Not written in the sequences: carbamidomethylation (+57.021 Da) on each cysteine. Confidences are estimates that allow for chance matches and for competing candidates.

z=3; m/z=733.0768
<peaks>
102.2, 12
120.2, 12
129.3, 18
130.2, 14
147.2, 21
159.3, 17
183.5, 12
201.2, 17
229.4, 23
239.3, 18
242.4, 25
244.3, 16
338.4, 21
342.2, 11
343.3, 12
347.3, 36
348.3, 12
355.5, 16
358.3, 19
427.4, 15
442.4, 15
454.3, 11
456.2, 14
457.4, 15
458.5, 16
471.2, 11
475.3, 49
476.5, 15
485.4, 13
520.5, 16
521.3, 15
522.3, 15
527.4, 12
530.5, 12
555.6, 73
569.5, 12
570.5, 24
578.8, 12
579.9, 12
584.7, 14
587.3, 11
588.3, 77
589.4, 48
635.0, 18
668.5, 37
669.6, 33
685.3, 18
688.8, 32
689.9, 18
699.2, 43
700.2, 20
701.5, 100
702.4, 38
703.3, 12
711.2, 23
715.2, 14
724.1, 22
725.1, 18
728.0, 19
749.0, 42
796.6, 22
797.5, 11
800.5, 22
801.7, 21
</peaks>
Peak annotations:
- y1 +K, 147.2
- y3 +AE, 347.3
- y4 +Q, 475.3
- y5 +L, 588.3
- y6 +I, 701.5
- y7 +V, 800.5
- b4, 442.4
- b6 +LL, 668.5
- b7 +Q, 796.6
- b8++ +G, 427.4
- b10++ +GE, 520.5
- b13++ +VEE, 699.2
- a3, 343.3
- a5, 527.4
- y4 iso1, 476.5
- y6 iso1, 702.4
- b7 iso1, 797.5
Likeliest peptide: KLEALLQGGEVEEVILQAEK at M+1 (highly likely, 85%)
Chemical formula: C97H166N24O33; Calculated mass: 2195.2049 Da; Intensity explained: 38%; Bond coverage: 11 of 19; Organism: Mus musculus; Residues the ladder does not order: K1-A4, G9-E10, V11-E13, A18-E19

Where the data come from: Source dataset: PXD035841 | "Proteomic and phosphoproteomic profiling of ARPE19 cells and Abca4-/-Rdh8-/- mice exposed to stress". Species in the dataset: Homo sapiens and Mus musculus. Experimental condition: genotype: Abca4-/-Rdh8-/- double knockout; material: retina. Digest: trypsin. Instrument = Orbitrap Fusion Lumos; fragmentation = HCD. Fragment m/z values are accurate only to about 0.5.